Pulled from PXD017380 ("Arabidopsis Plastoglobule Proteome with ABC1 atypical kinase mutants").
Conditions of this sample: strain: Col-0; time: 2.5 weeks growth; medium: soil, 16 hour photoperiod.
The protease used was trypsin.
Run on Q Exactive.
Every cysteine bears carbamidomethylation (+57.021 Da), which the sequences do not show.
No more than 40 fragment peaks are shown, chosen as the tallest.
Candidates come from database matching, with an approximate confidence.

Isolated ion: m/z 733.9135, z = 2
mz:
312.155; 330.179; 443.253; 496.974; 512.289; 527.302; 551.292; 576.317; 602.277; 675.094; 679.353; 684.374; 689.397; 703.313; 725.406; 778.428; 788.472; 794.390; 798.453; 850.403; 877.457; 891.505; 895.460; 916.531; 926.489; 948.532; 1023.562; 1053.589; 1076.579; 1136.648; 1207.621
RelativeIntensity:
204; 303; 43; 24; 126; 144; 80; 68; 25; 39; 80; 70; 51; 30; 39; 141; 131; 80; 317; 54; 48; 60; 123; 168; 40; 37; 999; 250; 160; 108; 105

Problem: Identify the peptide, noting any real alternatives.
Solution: VSNIHQVIGQMIK 99%

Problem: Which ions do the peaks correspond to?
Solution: 527.302 = y9^2+; 551.292 = b5; 576.317 = y5; 679.353 = b6; 684.374 = y12^2+; 689.397 = y6; 725.406 = precursor-17^2+; 778.428 = b7; 788.472 = y7; 891.505 = b8; 916.531 = y8; 948.532 = b9; 1053.589 = y9; 1076.579 = b10; 1207.621 = b11

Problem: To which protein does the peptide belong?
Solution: Pentatricopeptide repeat-containing protein At1g74850, chloroplastic (PTAC2, Q9S7Q2), residues 628 to 640 (other genes whose proteins hold it: 1).

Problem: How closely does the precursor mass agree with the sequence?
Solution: Taking 733.9110 as the calculated m/z, the error equals +3.4 ppm.

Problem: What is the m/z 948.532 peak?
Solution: That's b9 at m/z 948.532, in other words the first 9 residues (VSNIHQVIG), charge 1+.